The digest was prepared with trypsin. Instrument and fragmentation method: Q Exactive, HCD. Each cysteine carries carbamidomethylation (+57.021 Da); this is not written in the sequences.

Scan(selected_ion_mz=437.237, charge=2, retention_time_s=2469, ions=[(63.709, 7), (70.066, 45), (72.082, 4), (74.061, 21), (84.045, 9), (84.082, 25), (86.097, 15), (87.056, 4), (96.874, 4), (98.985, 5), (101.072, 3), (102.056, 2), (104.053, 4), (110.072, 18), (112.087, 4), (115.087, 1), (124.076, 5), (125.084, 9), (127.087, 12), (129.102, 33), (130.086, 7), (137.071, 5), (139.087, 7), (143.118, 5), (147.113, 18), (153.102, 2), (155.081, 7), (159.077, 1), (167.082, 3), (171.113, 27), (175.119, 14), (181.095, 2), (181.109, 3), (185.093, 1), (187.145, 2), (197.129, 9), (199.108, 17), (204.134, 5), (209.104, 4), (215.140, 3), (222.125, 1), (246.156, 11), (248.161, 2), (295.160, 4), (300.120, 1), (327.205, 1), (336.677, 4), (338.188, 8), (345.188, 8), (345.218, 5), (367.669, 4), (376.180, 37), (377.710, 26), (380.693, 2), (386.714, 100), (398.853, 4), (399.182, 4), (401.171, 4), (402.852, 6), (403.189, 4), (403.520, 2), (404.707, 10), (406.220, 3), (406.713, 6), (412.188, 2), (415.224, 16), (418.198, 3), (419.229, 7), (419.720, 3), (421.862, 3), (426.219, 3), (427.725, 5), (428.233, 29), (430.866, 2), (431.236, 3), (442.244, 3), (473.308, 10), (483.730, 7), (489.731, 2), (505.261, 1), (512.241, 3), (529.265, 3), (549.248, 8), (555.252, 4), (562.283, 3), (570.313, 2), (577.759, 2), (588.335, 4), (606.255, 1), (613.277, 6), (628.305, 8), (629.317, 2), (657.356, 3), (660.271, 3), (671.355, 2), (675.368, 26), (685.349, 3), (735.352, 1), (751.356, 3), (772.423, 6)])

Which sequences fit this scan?
TPSDKPTK
Posterior probability: 99%

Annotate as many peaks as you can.
147.113 [y1], 248.161 [y2], 345.218 [y3], 473.308 [y4], 588.335 [y5], 675.368 [y6], 338.188 [y6++], 772.423 [y7], 386.714 [y7++], 199.108 [b2], 401.171 [b4], 529.265 [b5], 129.102 [y1-H2O], 130.086 [y1-NH3], 327.205 [y3-H2O], 657.356 [y6-H2O], 377.710 [y7-H2O++], 181.095 [b2-H2O], 512.241 [b5-NH3], 74.061 [a1], 171.113 [a2], 428.233 [prec-H2O++], 167.082 [int(PS-H2O)], 185.093 [int(PS)], 300.120 [int(PSD)], 70.066 [imm(P)], 84.082 [imm(K-NH3)]

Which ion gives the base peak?
Peak m/z 386.714 -> y7++: the last 7 residues (PSDKPTK), charge 2+.

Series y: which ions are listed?
y1, y2, y3, y4, y5, y6 and y7.